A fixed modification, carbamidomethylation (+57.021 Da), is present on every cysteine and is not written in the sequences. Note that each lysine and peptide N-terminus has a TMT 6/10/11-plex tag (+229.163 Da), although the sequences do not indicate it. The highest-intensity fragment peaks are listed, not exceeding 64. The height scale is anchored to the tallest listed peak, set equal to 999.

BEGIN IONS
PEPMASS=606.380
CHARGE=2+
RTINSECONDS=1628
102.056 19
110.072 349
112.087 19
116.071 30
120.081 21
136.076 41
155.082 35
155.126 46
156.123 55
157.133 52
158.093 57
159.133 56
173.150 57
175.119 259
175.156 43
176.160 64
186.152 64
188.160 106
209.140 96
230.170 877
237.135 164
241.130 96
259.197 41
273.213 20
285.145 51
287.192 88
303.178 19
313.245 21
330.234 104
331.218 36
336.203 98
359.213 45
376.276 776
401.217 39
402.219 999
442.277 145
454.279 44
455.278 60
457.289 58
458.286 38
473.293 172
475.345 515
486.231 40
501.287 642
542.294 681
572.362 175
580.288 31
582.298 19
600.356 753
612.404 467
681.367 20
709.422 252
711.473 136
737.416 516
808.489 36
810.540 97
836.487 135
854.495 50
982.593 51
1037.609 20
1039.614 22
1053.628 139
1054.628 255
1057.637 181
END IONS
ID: GDVVHVK - 99%
Mods: only the fixed ones | Elemental formula: C49[13C]8H96N12[15N]2O14 | Theoretical neutral mass: 1210.7440 Da | Protein match: Inorganic pyrophosphatase 2, mitochondrial (Ppa2, Q91VM9) | Protein positions: 176-182
Fragment assignments: b2 (402.22) | whole tag (230.17) | y1 (376.28) | b4 (600.36) | b3 (501.29) | b5 (737.42) | y2 (475.35) | y3 (612.40) | Imm-H (110.07) | a5 (709.42) | a4 (572.36) | a3 (473.29) | VH internal (237.14) | y4 (711.47) | b6 (836.49) | VVH internal (336.20) | y5 (810.54) | VH-CO internal (209.14) | b1 (287.19) | y6-H2O^2 (454.28) | a1 (259.20) | a6 (808.49)

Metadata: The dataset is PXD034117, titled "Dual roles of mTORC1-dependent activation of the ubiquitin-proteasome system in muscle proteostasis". Taxonomy: Mus musculus. Recorded for this sample: material: skeletal muscle. Digestion protease: trypsin. Instrument for these spectra: Q Exactive HF.